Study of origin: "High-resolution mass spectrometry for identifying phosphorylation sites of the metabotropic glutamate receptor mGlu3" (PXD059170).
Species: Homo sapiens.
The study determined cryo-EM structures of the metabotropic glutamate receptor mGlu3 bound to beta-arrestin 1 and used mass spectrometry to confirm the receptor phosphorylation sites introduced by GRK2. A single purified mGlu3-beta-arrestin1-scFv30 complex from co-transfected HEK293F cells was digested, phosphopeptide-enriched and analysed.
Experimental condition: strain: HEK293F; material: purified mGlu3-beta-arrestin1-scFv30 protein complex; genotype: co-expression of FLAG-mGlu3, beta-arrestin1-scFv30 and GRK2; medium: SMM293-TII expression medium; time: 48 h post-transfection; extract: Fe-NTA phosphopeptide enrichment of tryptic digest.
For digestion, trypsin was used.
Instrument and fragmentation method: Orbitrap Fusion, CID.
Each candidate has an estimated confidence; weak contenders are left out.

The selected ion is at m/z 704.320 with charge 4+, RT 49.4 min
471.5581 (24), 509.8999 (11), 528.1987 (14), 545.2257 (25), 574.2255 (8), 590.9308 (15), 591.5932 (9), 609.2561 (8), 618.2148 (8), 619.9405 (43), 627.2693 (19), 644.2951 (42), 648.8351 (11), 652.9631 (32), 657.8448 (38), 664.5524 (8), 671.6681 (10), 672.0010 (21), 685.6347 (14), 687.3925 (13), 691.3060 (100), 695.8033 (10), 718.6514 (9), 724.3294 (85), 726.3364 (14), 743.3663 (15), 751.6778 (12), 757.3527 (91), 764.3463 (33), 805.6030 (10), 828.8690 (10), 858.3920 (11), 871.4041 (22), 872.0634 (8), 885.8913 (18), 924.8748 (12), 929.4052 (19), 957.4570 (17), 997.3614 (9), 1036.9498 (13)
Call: SDDNLVVDVSNEDPSSPRGSPAHS(ph)PR
Conf.: tentative, 40%
Next best: SDDNLVVDVSNEDPSSPRGS(ph)PAHSPR - doubtful, 20%; SDDNLVVDVSNEDPSS(ph)PRGSPAHSPR - doubtful, 20%; SDDNLVVDVSNEDPS(ph)SPRGSPAHSPR - doubtful, 10%
Source protein: Transducin-like enhancer protein 4 (TLE4, Q04727)
Residues: 250-275
Protein's organism: Homo sapiens
Observed mass: 2813.251 Da
Ions assigned under the best match:
471.5581 24 y13 3+
509.8999 11 y14 3+
528.1987 14 b5-NH3
545.2257 25 b5
574.2255 8 unassigned
590.9308 15 y16 3+
591.5932 9 unassigned
609.2561 8 unassigned
618.2148 8 unassigned
619.9405 43 y17 3+
627.2693 19 b6-NH3
644.2951 42 b6
648.8351 11 unassigned
652.9631 32 y18 3+
657.8448 38 y13-H3PO4 2+
664.5524 8 unassigned
671.6681 10 unassigned
672.0010 21 unassigned
685.6347 14 unassigned
687.3925 13 unassigned
691.3060 100 y19 3+
695.8033 10 unassigned
718.6514 9 unassigned
724.3294 85 y20 3+
726.3364 14 b7-NH3
743.3663 15 b7
751.6778 12 unassigned
757.3527 91 y21 3+
764.3463 33 y14 2+
805.6030 10 unassigned
828.8690 10 y15 2+
858.3920 11 b8
871.4041 22 y24 3+
872.0634 8 unassigned
885.8913 18 y16 2+
924.8748 12 unassigned
929.4052 19 y17 2+
957.4570 17 b9
997.3614 9 unassigned
1036.9498 13 unassigned